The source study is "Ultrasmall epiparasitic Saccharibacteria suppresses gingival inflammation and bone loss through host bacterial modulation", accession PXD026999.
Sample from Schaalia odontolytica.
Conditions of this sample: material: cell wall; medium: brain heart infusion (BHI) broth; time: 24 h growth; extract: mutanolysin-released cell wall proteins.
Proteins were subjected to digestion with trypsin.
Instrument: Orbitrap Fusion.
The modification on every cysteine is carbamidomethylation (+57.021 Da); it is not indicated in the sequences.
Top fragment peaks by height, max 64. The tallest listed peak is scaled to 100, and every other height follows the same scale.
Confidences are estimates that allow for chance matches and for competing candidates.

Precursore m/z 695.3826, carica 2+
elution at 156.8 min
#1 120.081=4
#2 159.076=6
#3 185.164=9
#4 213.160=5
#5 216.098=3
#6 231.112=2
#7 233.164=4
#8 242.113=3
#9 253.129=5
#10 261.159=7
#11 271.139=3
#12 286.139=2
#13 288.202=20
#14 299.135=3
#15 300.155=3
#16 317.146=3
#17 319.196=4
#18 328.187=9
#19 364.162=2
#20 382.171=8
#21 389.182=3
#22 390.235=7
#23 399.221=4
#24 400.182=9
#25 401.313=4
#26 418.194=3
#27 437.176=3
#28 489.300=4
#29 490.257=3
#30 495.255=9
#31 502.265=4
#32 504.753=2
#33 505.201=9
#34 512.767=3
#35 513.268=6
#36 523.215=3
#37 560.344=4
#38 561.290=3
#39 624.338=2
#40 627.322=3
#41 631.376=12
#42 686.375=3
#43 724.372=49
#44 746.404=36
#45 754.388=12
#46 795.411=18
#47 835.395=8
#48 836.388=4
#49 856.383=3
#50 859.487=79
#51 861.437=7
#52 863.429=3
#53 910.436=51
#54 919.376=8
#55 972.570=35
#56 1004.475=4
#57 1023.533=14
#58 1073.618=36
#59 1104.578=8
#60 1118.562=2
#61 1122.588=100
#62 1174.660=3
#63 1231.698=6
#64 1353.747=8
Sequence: SAGTTILDAAVATAK 0.99
Bond coverage: 11 of 14 | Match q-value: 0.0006 | From protein: Alanine--tRNA ligase (alaS, A0A857A6L0) | Organism: Schaalia odontolytica | Termini: one end was not made by the enzyme | Residues the ladder does not order: S1-A2, T13-K15
Peak labels:
319.196 y3
390.235 y4
489.300 y5
560.344 y6
631.376 y7
746.404 y8
859.487 y9
972.570 y10
1073.618 y11
1174.660 y12
1231.698 y13
159.076 b2
216.098 b3
317.146 b4
418.194 b5
299.135 b4-18
400.182 b5-18
513.268 b6-18
686.375 precursor-18(2+)
300.155 internal LDA